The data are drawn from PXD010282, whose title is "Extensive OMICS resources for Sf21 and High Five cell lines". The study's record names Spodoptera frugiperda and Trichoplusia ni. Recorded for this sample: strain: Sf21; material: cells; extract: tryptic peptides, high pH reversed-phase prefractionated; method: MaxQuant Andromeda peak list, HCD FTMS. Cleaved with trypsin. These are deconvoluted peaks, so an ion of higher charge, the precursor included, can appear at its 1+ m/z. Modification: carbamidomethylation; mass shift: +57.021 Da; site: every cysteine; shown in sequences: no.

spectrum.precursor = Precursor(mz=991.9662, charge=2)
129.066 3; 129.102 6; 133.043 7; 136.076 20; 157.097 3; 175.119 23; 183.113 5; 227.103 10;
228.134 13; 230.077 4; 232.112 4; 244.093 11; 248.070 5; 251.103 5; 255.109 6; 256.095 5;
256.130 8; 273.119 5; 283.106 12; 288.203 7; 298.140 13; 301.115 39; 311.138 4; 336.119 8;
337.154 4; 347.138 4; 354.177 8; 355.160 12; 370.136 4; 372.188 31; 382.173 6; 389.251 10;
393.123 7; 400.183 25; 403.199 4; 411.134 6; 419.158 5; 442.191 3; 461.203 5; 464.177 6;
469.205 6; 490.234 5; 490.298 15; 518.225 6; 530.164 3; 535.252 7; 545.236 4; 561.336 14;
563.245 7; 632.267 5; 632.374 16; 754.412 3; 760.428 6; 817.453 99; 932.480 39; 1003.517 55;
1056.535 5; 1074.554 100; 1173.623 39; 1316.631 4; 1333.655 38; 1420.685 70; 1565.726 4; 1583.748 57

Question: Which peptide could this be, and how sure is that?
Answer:
  GDAGVYSCVAADGQAATTLR | 99%

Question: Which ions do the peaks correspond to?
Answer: 129.066 internal AG | 129.102 internal GV-CO | 133.043 imm C(cam) | 136.076 imm Y | 157.097 internal GV | 175.119 y1 | 228.134 internal AGV | 244.093 b3 | 248.070 internal SC | 251.103 internal YS | 273.119 a4 | 283.106 b4-H2O | 288.203 y2 | 301.115 b4 | 347.138 internal SCV | 372.188 a5 | 382.173 b5-H2O | 389.251 y3 | 393.123 internal YSC-H2O | 400.183 b5 | 411.134 internal YSC | 490.298 y4 | 535.252 a6 | 545.236 b6-H2O | 561.336 y5 | 563.245 b6 | 632.267 b7-H2O | 632.374 y6 | 760.428 y7 | 817.453 y8 | 932.480 y9 | 1003.517 y10 | 1056.535 y11-H2O | 1074.554 y11 | 1173.623 y12 | 1316.631 y13-NH3 | 1333.655 y13 | 1420.685 y14 | 1565.726 y15-H2O | 1583.748 y15

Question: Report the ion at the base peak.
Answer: What appears at m/z 1074.554 is y11, namely the last 11 residues (AADGQAATTLR), charge 1+.